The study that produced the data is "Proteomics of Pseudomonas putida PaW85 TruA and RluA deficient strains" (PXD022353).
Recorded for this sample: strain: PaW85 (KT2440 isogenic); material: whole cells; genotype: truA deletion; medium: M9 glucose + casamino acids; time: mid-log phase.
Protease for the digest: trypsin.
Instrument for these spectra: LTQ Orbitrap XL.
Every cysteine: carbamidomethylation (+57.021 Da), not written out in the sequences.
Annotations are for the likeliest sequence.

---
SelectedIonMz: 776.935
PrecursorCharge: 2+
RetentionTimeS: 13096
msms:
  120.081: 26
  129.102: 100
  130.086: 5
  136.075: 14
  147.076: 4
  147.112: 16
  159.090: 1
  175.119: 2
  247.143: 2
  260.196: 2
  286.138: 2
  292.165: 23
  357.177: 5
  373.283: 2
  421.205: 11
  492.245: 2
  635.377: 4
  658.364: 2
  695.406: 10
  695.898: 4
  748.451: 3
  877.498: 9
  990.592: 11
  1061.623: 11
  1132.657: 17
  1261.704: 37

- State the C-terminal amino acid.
  It is lysine (K).

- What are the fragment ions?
  - y1 +K, 147.11
- y2 +I, 260.20
- y3 +L, 373.28
- y5 +FD, 635.38
- y6 +I, 748.45
- y7 +E, 877.50
- y8 +L, 990.59
- y9 +A, 1061.62
- y10 +A, 1132.66
- y11 +E, 1261.70
- y12^2 +K, 695.41
- b2 +YK, 292.17
- b3 +E, 421.21
- b4 +A, 492.25
- y1-H2O, 129.10
- y1-NH3, 130.09
- b6-H2O, 658.36
- immonium F, 120.08
- immonium Y, 136.08

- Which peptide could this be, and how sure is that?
  YKEAALEIFDLIK, probability 0.99

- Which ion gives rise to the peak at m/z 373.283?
  The m/z 373.283 peak is y3, meaning the last 3 residues (LIK), charge 1+.

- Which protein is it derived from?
  Uncharacterized protein (PP_1246, Q88NG3), residues 362 to 374.